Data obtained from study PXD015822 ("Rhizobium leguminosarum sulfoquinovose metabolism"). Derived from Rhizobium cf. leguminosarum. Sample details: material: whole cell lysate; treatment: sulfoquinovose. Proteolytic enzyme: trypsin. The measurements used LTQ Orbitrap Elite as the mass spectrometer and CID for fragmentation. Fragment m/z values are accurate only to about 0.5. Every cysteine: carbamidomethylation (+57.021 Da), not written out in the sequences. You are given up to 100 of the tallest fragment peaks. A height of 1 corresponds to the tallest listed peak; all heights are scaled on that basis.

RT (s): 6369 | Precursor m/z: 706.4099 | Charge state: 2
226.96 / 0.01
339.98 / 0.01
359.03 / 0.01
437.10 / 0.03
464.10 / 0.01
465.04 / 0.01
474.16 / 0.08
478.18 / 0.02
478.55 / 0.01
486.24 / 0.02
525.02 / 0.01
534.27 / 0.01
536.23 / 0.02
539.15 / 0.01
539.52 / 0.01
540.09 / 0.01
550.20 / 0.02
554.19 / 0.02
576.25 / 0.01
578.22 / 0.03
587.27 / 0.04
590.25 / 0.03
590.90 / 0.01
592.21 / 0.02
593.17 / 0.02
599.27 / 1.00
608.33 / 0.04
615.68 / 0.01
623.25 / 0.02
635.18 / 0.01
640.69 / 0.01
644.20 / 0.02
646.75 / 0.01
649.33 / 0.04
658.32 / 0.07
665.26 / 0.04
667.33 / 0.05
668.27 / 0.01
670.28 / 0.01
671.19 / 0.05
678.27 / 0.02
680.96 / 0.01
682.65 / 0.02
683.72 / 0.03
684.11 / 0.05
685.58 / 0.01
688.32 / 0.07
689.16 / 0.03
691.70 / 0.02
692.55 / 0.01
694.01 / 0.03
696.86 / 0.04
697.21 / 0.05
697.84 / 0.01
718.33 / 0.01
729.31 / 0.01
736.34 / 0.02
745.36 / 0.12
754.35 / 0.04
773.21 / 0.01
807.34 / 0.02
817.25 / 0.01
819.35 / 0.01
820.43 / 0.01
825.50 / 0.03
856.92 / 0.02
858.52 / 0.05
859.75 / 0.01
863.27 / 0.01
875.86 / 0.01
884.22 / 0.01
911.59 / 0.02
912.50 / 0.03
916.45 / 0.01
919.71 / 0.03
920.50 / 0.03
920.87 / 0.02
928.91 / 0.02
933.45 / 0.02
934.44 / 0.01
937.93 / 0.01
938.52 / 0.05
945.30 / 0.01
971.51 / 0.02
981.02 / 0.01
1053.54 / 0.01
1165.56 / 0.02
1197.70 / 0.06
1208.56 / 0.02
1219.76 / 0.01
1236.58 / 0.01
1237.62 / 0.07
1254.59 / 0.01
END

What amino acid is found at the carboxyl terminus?
Arginine [R].

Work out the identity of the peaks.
{"599.27": "y11^2", "745.36": "y7", "474.16": "y4", "658.32": "y6", "1237.62": "b12", "1197.70": "y11", "938.52": "b9", "858.52": "y8", "667.33": "b6", "754.35": "b7", "587.27": "y5", "649.33": "b6-H2O", "825.50": "b8", "736.34": "b7-H2O", "807.34": "b8-H2O", "971.51": "y9", "668.27": "b6 13C"}

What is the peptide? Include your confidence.
* TLPELLSAIDAIR	confident, 99%

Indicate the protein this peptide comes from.
DUF86 domain-containing protein (A4A59_017125, A0ACD5F0E6, Rhizobium leguminosarum), residues 101 to 113 (shared; other genes: 6).